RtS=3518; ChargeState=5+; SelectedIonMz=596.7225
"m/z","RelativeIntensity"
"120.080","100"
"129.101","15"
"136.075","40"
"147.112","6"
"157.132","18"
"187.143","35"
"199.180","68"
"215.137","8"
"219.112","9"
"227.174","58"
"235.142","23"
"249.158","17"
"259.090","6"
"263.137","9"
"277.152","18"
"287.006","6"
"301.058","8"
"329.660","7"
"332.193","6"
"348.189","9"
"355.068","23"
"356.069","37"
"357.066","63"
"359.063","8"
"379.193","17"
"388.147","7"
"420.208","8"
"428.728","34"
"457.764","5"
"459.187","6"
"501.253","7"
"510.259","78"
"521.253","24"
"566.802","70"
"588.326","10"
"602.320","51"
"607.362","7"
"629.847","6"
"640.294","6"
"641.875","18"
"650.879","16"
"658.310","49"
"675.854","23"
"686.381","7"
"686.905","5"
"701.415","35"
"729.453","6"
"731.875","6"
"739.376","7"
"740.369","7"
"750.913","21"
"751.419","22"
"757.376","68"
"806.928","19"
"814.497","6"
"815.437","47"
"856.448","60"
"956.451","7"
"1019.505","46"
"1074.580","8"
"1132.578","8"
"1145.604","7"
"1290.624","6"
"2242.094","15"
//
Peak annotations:
147.112 → y1
420.208 → y4
521.253 → y5
658.310 → y6
329.660 → y6^2+
757.376 → y7
379.193 → y7^2+
856.448 → y8
428.728 → y8^2+
1019.505 → y9
510.259 → y9^2+
1132.578 → y10
566.802 → y10^2+
602.320 → y11^2+
675.854 → y12^2+
740.369 → y13^2+
227.174 → b2
729.453 → b6
607.362 → b10^2+
650.879 → b11^2+
750.913 → b13^2+
815.437 → b14^2+
129.101 → y1-18
640.294 → y6-18
739.376 → y7-18
501.253 → y9-18^2+
641.875 → b11-18^2+
806.928 → b14-17^2+
199.180 → a2
219.112 → internal-FA
235.142 → internal-YV-28
249.158 → internal-LY-28
259.090 → internal-EE
263.137 → internal-YV
277.152 → internal-LY
332.193 → internal-FAL
348.189 → internal-ALY
120.080 → imm. F
136.075 → imm. Y
751.419 → b13^2+ iso1
Plausible peptides:
1) LLLNKFKIENSAEEFALYVVHTSGEK: 99%
Mods: none
Error: +0.3 ppm
Explained intensity: 77%
Bonds covered: 15 of 25
Source protein: Ras association domain-containing protein 2 (RASSF2, P50749)
Residues: 207-232
Taxon: Homo sapiens
Residues the ladder does not order: L3-F6, K7-N10, A12-E13, S23-E25

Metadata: Organism(s): Homo sapiens. Digested with trypsin. Ion dissociation was performed by HCD.